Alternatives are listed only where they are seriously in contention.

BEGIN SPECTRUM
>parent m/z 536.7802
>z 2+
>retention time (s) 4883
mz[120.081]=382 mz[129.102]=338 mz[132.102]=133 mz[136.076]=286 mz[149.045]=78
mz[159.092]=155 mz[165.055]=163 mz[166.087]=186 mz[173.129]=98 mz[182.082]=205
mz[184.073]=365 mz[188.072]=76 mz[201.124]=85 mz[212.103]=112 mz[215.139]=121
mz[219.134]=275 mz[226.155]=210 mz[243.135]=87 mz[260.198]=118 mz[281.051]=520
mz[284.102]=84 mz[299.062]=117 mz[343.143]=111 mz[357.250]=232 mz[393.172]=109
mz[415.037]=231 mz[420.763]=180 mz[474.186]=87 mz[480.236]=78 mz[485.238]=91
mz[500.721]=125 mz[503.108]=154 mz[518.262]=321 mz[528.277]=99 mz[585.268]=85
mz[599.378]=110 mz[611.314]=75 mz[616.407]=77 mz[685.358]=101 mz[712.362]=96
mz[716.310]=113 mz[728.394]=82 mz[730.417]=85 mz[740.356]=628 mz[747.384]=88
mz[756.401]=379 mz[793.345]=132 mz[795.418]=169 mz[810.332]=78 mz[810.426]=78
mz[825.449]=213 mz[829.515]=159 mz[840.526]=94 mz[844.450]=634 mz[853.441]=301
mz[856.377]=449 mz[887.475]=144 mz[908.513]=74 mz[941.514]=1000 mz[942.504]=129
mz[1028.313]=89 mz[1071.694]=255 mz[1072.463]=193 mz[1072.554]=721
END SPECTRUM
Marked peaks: y_1 +I = 132.102; y_2 +K = 260.198; y_3 +P = 357.250; y_5 +LE = 599.378; y_6 +M = 730.417; y_8 +PN = 941.514; b_3 +MPN = 343.143; b_4 +M = 474.186; b_6 +LE = 716.310; p = 1072.554; internal PNMLE = 585.268
Interpretation: MPNMLEPKI (near certain)
Mods: none | Formula: C47H81N11O13S2 | Precursor error: +0.2 ppm | Explained intensity: 22% | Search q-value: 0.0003 | Source protein: Actin-binding LIM protein 1 (ABLIM1, O14639) | Protein's organism: Homo sapiens

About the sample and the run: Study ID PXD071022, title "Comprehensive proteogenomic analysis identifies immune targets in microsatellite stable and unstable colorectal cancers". The sample was obtained from Homo sapiens. The sample: material: primary tumor tissue (large intestine); clinical group: colorectal adenocarcinoma; extract: HLA class I peptides (W6/32 immunoprecipitation). The samples were not digested with a protease. Data acquired on Orbitrap Ascend.